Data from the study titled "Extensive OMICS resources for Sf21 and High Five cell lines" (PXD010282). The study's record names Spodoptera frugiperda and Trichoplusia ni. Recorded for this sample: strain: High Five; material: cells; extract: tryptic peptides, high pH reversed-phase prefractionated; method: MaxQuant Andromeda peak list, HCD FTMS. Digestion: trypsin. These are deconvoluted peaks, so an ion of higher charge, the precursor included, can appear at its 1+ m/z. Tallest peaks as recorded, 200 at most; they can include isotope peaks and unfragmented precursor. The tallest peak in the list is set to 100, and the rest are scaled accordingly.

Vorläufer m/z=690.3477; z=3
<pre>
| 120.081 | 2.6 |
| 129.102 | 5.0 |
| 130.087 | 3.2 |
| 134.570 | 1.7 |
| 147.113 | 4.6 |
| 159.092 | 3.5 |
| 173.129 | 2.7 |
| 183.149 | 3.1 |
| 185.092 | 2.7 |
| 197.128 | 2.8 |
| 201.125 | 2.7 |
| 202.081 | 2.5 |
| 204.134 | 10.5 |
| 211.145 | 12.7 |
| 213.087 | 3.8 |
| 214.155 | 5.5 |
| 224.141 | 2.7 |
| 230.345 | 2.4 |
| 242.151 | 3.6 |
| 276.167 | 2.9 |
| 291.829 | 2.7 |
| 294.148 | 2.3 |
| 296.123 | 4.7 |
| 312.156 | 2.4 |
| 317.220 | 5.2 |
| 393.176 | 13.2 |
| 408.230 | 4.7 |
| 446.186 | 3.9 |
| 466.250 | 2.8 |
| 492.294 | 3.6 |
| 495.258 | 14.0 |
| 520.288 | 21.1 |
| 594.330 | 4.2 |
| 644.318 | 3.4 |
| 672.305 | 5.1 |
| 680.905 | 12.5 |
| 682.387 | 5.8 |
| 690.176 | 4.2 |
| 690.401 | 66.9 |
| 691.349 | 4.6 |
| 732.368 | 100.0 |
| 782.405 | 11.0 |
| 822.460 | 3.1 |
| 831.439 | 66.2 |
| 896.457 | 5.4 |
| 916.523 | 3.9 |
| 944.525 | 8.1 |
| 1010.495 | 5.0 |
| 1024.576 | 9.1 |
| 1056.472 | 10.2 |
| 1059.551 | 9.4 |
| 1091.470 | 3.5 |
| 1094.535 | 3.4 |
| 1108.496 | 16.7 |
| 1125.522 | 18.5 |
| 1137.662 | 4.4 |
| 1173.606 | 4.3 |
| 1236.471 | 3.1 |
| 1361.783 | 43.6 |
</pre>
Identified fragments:
147.113,y1 +K
408.230,y3 +NF
495.258,y4 +S
594.330,y5 +V
782.405,y7 +TS
896.457,y8 +N
1010.495,y9 +N
1125.522,y10 +D
520.288,b4
732.368,b6 +PD
831.439,b7 +V
944.525,b8 +L
1059.551,b9 +D
1173.606,b10 +N
644.318,b11^2 +N
129.102,y1-H2O
130.087,y1-NH3
1108.496,y10-NH3
492.294,a4
916.523,a8
173.129,int. SL-CO
183.149,int. LP-CO
185.092,int. PD-CO
201.125,int. SL
211.145,int. LP
213.087,int. PD
312.156,int. PDV
120.081,imm F
Sequence: RYSLPDVLDNNTSVSNFK
Match confidence: very strong
Calculated mass: 2068.0225 Da
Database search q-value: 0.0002
Organism: Trichoplusia ni